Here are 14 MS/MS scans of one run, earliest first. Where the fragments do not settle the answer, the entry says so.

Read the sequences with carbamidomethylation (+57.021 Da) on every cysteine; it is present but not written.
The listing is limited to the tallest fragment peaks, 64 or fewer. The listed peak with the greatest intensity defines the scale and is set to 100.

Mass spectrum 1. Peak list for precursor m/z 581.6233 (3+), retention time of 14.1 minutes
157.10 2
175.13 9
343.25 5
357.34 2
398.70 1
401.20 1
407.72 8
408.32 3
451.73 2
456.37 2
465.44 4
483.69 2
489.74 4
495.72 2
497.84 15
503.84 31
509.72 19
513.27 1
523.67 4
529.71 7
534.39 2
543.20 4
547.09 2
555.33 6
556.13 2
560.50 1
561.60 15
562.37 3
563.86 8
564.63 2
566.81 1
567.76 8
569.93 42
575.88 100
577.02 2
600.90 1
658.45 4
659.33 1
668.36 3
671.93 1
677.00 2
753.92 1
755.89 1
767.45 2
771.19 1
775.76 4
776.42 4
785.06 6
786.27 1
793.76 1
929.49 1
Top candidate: TDLGRDRDEQRPER, probability 0.75
Fragment ions:
175.13: y1
343.25: y5^2+
509.72: y12^3+
658.45: b6
529.71: b9^2+
785.06: b13^2+
668.36: y5-NH3
503.84: y12-H2O^3+
407.72: b7^2+ or y6^2+
575.88: precursor-H2O^3+
659.33: b6 isotope

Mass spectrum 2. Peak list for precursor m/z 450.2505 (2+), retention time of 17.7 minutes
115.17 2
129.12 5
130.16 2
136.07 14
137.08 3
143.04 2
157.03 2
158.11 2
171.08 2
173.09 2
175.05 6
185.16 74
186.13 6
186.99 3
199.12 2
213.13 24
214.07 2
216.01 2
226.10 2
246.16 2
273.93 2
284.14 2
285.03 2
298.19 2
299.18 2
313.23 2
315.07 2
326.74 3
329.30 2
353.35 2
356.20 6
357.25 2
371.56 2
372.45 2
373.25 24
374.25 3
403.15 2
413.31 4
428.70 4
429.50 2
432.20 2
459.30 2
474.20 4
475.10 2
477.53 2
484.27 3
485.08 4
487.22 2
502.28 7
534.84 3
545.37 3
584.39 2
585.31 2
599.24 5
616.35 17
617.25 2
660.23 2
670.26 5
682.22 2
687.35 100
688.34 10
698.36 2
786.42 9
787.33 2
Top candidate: LVANEPTR, probability 0.98
Modifications: none | Molecular formula: C38H66N12O13 | Backbone bonds with an ion: 6 of 7
Fragment ions:
175.05: y1
373.25: y3
502.28: y4
616.35: y5
687.35: y6
786.42: y7
213.13: b2
284.14: b3
356.20: y3-NH3
484.27: y4-H2O
599.24: y5-NH3
670.26: y6-NH3
185.16: a2
357.25: y3-NH3 isotope
374.25: y3 isotope
617.25: y5 isotope
688.34: y6 isotope
787.33: y7 isotope

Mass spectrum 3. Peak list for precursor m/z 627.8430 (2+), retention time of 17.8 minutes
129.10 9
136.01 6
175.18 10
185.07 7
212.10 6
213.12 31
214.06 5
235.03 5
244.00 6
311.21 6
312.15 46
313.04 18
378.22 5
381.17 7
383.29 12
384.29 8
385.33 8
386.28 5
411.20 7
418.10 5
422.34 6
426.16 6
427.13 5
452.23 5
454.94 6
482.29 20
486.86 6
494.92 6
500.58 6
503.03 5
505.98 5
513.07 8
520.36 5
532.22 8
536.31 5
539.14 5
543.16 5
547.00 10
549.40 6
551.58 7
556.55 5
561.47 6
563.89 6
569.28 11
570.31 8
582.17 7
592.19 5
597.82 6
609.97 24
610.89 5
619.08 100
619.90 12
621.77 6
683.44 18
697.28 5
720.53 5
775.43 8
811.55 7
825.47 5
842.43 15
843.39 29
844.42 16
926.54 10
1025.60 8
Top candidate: QTVDKNSPPIR, probability 0.99
Modifications: none | Molecular formula: C53H91N17O18 | Backbone bonds with an ion: 9 of 10
Fragment ions:
175.18: y1
385.33: y3
482.29: y4
569.28: y5
683.44: y6
811.55: y7
926.54: y8
1025.60: y9
563.89: y10^2+
212.10: b2-H2O
213.12: b2-NH3
311.21: b3-H2O
312.15: b3-NH3
426.16: b4-H2O
842.43: a8
619.08: precursor-H2O^2+

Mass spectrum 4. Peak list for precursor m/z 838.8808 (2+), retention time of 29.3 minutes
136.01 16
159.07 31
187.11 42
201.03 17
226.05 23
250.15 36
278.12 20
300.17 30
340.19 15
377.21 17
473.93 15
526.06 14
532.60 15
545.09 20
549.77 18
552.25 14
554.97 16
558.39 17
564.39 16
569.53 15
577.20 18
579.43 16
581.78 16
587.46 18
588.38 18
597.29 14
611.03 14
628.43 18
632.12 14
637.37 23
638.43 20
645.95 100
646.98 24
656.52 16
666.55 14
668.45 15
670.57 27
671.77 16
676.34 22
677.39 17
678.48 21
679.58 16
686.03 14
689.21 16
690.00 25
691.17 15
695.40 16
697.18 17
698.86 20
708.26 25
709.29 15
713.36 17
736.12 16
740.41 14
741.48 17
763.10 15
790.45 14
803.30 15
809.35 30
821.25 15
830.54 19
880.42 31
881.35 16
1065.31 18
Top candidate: SVLSPQNAATGCDNDK, probability 0.85
Modifications: only the fixed ones | Molecular formula: C66H109N21O28S | Backbone bonds with an ion: 8 of 15
Fragment ions:
708.26: y6
809.35: y7
880.42: y8
1065.31: y10
597.29: y11^2+
645.95: y12^2+
187.11: b2
300.17: b3
159.07: a2
881.35: y8 isotope

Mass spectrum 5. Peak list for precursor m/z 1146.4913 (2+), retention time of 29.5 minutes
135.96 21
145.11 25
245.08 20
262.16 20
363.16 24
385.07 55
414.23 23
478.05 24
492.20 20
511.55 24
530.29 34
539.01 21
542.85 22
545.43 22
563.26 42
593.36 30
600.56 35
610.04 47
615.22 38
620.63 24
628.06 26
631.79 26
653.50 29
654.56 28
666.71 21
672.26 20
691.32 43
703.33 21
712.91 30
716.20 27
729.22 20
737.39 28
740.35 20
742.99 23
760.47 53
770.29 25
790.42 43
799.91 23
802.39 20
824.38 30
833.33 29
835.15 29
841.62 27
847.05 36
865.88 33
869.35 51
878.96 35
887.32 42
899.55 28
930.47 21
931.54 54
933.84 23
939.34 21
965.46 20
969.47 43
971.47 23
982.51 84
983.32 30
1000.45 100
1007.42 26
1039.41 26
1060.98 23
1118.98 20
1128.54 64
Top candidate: not identified

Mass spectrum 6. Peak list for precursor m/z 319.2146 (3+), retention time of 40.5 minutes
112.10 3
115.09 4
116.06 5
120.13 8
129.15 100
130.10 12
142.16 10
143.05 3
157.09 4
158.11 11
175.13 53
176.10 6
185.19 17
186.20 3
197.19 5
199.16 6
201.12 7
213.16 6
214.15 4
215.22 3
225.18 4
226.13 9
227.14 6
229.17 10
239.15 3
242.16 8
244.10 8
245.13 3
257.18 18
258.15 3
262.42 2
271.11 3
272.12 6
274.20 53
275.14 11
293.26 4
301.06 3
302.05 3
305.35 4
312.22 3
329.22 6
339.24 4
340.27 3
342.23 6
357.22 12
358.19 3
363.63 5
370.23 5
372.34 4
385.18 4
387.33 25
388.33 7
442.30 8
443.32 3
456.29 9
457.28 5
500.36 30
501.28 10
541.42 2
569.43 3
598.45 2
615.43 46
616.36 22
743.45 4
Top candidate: VLKDIIVR, probability 0.90
Modifications: none | Molecular formula: C44H82N12O11 | Backbone bonds with an ion: 6 of 7
Fragment ions:
175.13: y1
274.20: y2
387.33: y3
500.36: y4
615.43: y5
743.45: y6
372.34: y6^2+
213.16: b2
456.29: b4
569.43: b5
157.09: y1-H2O
158.11: y1-NH3
257.18: y2-NH3
370.23: y3-NH3
185.19: a2
388.33: y3 isotope
501.28: y4 isotope
616.36: y5 isotope

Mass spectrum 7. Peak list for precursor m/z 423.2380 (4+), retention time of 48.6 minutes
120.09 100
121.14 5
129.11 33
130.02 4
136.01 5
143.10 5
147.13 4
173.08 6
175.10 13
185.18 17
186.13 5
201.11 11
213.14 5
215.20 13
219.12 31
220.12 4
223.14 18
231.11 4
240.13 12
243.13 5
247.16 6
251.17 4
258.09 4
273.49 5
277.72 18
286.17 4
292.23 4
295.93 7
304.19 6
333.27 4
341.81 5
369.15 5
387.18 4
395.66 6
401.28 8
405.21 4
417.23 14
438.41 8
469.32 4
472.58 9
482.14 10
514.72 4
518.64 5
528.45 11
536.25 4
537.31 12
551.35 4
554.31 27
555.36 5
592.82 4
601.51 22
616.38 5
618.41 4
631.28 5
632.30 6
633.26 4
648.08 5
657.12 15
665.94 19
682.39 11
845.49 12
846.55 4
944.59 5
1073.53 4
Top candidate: FVIEKEVYKHLER, probability 0.99
Modifications: none | Molecular formula: C79H124N20O21 | Backbone bonds with an ion: 10 of 12
Fragment ions:
175.10: y1
304.19: y2
417.23: y3
554.31: y4
277.72: y4^2+
682.39: y5
341.81: y5^2+
944.59: y7
472.58: y7^2+
1073.53: y8
601.51: y9^2+
401.28: y9^3+
665.94: y10^2+
482.14: y11^3+
247.16: b2
286.17: y2-H2O
536.25: y4-H2O
528.45: y8-H2O^2+
219.12: a2
537.31: y8^2+ or y4-NH3
845.49: y6 or b7
120.09: immonium F
136.01: immonium Y
555.36: y4 isotope

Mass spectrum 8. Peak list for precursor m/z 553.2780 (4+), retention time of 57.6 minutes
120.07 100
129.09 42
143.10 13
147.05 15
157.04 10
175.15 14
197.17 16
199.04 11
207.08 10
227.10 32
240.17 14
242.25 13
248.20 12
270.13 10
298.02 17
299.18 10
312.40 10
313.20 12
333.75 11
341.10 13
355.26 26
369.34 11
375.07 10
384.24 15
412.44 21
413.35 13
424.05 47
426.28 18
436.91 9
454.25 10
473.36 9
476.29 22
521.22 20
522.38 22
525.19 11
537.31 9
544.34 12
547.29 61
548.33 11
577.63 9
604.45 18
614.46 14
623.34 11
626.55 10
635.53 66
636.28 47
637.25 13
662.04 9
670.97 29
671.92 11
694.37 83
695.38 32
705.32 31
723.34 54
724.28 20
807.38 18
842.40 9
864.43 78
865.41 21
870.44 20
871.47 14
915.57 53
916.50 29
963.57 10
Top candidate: RCGFDSFAPEKPVDAATLTK, probability 0.98
Modifications: only the fixed ones | Molecular formula: C97H152N26O31S | Backbone bonds with an ion: 10 of 19
Fragment ions:
147.05: y1
248.20: y2
604.45: y6
915.57: y9
522.38: y10^2+
635.53: y12^2+
424.05: y12^3+
670.97: y13^2+
521.22: b4
636.28: b5
723.34: b6
870.44: b7
705.32: b6-H2O
842.40: a7
129.09: a1 or y1-H2O
120.07: immonium F
637.25: b5 isotope
724.28: b6 isotope
916.50: y9 isotope

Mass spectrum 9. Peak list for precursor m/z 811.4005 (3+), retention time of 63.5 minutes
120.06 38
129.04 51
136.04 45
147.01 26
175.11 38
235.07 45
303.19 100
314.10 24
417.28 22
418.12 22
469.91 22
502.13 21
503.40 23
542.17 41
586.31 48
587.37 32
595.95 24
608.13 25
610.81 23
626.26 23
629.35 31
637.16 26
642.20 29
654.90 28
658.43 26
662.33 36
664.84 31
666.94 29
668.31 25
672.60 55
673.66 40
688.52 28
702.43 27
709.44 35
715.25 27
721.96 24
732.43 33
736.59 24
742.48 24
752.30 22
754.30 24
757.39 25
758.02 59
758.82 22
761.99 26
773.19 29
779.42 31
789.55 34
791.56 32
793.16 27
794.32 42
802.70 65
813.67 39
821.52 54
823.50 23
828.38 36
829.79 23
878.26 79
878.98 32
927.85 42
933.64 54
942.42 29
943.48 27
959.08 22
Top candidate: unassigned

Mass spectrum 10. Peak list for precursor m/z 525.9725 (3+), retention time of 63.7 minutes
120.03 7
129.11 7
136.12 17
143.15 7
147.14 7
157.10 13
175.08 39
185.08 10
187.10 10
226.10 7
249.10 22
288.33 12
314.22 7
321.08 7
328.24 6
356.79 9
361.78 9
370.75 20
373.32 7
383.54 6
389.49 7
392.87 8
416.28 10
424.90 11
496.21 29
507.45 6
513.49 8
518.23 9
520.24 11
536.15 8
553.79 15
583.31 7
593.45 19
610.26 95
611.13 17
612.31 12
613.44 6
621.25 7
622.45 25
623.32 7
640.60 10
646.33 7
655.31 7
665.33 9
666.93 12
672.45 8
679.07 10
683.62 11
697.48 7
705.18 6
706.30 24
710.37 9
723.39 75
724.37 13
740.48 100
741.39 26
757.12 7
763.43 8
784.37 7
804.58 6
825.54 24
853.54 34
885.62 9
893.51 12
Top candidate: LRGTIAAGILNGTYR, probability 0.95
Modifications: none | Molecular formula: C69H118N22O20 | Backbone bonds with an ion: 7 of 14
Fragment ions:
175.08: y1
496.21: y4
610.26: y5
723.39: y6
893.51: y8
518.23: y10^2+
740.48: b8
370.75: b8^2+
853.54: b9
157.10: y1-H2O
361.78: b8-H2O^2+
520.24: precursor-H2O^3+
136.12: immonium Y
611.13: y5 isotope
724.37: y6 isotope
741.39: b8 isotope

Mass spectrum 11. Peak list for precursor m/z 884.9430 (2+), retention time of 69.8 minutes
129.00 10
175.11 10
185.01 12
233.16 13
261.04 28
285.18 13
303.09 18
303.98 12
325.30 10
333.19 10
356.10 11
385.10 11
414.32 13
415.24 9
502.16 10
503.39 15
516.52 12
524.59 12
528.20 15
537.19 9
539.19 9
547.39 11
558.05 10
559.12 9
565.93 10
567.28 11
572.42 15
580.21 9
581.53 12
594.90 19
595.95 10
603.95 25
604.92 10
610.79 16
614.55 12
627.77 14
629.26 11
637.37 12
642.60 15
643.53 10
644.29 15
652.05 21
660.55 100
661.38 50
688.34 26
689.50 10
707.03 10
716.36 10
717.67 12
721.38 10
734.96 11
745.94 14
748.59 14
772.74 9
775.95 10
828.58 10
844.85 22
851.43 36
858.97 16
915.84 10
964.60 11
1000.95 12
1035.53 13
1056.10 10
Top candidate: EMLSTTAALYGQGLGEK, probability 0.95
Modifications: none | Molecular formula: C76H125N19O27S | Backbone bonds with an ion: 7 of 16
Fragment ions:
333.19: y3
503.39: y5
688.34: y7
851.43: y8
964.60: y9
1035.53: y10
261.04: b2
356.10: b3-H2O
716.36: b7-H2O
233.16: a2
689.50: y7 isotope

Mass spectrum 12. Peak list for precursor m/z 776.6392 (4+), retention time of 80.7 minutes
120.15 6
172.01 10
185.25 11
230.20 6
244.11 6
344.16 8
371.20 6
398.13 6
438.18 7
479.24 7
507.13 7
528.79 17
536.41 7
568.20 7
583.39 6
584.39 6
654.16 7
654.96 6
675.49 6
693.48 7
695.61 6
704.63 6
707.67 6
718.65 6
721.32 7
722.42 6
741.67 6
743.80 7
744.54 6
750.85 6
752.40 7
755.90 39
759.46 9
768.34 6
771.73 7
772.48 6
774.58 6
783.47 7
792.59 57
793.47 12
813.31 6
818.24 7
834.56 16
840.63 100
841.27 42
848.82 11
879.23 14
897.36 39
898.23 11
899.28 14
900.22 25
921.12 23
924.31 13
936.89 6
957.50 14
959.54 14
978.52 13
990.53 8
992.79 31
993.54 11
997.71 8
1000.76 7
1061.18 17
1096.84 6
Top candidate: NGGDAGLPTEAHWTLPGGASAGELRYPVPGR, probability 0.90
Modifications: none | Molecular formula: C136H207N41O43 | Backbone bonds with an ion: 13 of 30
Fragment ions:
957.50: y8
479.24: y8^2+
743.80: y15^2+
792.59: y16^2+
528.79: y16^3+
848.82: y17^2+
899.28: y18^2+
992.79: y19^2+
1061.18: y20^2+
1096.84: y21^2+
840.63: y24^3+
897.36: y26^3+
921.12: y27^3+
959.54: y28^3+
978.52: y29^3+
172.01: b2
344.16: b4
398.13: b5-NH3
568.20: b7-NH3

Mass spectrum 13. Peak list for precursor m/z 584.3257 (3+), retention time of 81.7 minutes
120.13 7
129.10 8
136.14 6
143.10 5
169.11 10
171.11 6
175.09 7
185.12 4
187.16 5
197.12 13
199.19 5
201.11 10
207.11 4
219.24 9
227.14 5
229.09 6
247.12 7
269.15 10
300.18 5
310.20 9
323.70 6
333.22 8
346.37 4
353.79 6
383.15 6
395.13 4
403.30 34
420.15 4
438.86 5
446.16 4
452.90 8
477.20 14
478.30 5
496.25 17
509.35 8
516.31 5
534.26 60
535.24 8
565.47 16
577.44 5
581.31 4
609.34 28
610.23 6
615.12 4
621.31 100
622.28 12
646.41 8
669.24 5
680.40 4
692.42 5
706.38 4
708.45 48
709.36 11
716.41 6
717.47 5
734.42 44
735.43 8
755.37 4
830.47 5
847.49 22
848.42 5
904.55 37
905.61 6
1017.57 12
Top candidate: unidentified

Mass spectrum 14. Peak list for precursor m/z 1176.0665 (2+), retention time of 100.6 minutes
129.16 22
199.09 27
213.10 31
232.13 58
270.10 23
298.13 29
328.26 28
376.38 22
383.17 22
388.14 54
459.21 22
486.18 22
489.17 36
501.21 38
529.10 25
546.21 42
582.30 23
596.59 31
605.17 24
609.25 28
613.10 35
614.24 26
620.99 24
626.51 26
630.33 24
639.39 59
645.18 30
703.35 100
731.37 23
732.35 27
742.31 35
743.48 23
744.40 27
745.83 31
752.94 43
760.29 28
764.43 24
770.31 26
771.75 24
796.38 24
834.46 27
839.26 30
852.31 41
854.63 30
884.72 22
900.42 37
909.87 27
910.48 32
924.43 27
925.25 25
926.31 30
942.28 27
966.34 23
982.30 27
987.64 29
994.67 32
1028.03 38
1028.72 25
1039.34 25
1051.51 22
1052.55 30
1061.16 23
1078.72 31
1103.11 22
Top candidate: TLGPDFEVSALGLGCMPM[Oxidation]AGVGR, probability 0.85
Modifications: oxidation on M18 | Molecular formula: C100H163N27O32S3 | Backbone bonds with an ion: 8 of 22
Fragment ions:
232.13: y2
388.14: y4
459.21: y5
703.35: y7
834.46: y8
994.67: y9
1051.51: y10
796.38: y16^2+
760.29: b7
742.31: b7-H2O
732.35: a7

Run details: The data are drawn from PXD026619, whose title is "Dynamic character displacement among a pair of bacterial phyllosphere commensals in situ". The study covers Rhizobium sp. Leaf68 and Sphingomonas sp. Leaf257. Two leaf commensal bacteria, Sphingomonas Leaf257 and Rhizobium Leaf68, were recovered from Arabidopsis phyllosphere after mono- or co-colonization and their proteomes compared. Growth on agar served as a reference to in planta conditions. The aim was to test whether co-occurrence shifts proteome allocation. The digestion used trypsin. Instrument: Orbitrap Fusion, HCD. The fragment scans are low resolution (about ±0.5 m/z).